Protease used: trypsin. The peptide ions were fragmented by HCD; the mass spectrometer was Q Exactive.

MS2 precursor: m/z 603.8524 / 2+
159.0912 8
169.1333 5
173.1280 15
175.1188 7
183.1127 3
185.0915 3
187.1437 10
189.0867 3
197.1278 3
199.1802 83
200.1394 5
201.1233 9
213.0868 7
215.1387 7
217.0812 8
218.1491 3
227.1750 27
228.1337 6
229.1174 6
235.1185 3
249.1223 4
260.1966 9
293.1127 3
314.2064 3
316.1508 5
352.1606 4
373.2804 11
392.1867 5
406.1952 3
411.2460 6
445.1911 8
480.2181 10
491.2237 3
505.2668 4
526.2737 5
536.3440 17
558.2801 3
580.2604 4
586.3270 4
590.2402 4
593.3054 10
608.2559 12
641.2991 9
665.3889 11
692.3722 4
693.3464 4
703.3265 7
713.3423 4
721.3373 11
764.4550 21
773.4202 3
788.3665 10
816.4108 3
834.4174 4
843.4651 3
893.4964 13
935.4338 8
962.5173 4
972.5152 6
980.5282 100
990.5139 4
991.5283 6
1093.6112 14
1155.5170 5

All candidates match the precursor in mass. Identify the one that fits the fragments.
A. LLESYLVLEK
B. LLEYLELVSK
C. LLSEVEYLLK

C
Totals of matched b and y ions: 4 for A, 3 for B and 11 for C.

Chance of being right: 0.99
Assignments:
y2: 260.1966
y3: 373.2804
y4: 536.3440
y5: 665.3889
y6: 764.4550
y7: 893.4964
y8: 980.5282
y9: 1093.6112
b2: 227.1750
b3: 314.2064
b7: 834.4174
y8-H2O: 962.5173
b7-H2O: 816.4108
a2: 199.1802
internal LS-CO: 173.1280
internal LS-H2O: 183.1127
internal SE-CO: 189.0867
internal LS: 201.1233
internal SE: 217.0812
internal EV: 229.1174
internal EY: 293.1127
internal SEV: 316.1508
internal EYL: 406.1952
internal SEVE: 445.1911
internal VEYL: 505.2668